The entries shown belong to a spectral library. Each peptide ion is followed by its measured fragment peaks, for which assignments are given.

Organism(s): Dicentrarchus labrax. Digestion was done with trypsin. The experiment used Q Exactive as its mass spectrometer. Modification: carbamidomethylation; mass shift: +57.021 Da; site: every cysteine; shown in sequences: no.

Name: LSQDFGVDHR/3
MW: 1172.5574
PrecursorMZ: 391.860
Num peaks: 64
84.045 8 Imm-Q-NH3
84.081 7
86.097 85 Imm-L/I
92.337 3
101.072 6 Imm-Q
105.066 13
106.857 3
110.072 8 Imm-H
110.681 3
117.836 3
120.081 26 Imm-F
120.089 3
129.102 10
130.086 4
136.076 4
148.544 3
149.018 6
149.023 100
163.049 3
165.208 3
166.053 3
167.034 19
169.134 3
173.129 16 a2
175.119 13 y1
177.237 3
181.060 6
183.149 4
187.144 4
197.128 3
201.124 4 b2
216.097 11 internal SQ
226.082 5
229.298 3
233.165 6
244.093 4 internal QD
254.624 3
283.344 4
294.166 3 y2-H2O
295.152 3 y2-NH3
309.541 3
312.178 51 y2
316.454 4
331.125 9 internal SQD
366.072 3
374.135 5
377.387 3
427.205 9 y3
431.154 3
442.718 3
471.295 3
475.250 3
478.225 3 y8-H2O²⁺
487.281 4
500.443 4
517.308 4
526.270 4 y4
573.345 3
583.297 13 y5
641.845 3
730.363 5 y6
787.089 4
845.385 9 y7
1124.089 4
Chance of being right: 0.99

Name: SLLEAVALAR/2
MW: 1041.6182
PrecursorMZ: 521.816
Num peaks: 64
74.061 5
84.045 13 Imm-E-H2O
84.081 9
86.097 100 Imm-L/I
91.058 5
101.072 8
102.055 6 Imm-E
104.053 3
110.072 17
120.081 53
129.102 5
130.086 5
136.076 10
143.118 7 internal AV-CO
147.113 6
149.045 3
167.055 11
169.052 3
171.113 5 internal AV
173.092 5 internal EA-CO
173.129 38 a2
175.119 8 y1
183.113 6 b2-H2O
185.165 4
199.180 6
200.139 3
201.087 6 internal EA
201.123 26 b2
215.139 5 internal LE-CO
216.098 3
217.133 5
219.149 6
223.064 4
233.165 10
243.134 8 internal LE
245.128 3
246.156 26 y2
249.123 3
261.159 4
299.062 18
300.155 4 internal EAV
301.059 20
314.171 3 internal LEA
314.207 4 b3
346.973 6
361.026 4
361.183 6
364.234 4
373.187 3
387.188 3
415.220 6
417.035 5
430.277 10 y4
432.220 6
478.241 3
500.272 3
529.346 10 y5
533.268 11
591.326 5
600.382 22 y6
603.278 3
729.424 16 y7
829.432 3
842.509 9 y8
Chance of being right: 0.99

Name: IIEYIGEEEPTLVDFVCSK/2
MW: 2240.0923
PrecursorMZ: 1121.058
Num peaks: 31
158.132 32
166.287 37
196.764 43
223.578 37
226.623 35
227.176 65 b2
238.655 30
265.119 41
283.347 44
356.217 100 b3
378.205 36
394.176 51 y3
394.662 37
406.197 71 internal IEY
415.755 38
490.288 32
512.253 37
519.282 71 b4
543.294 38
640.312 42 y5
711.815 50
755.338 47 y6
763.545 42
771.122 43
787.066 56
827.089 44
854.409 52 y7
1165.585 81 y10
1609.739 66 y14
1679.860 48
2306.413 51
Chance of being right: 0.99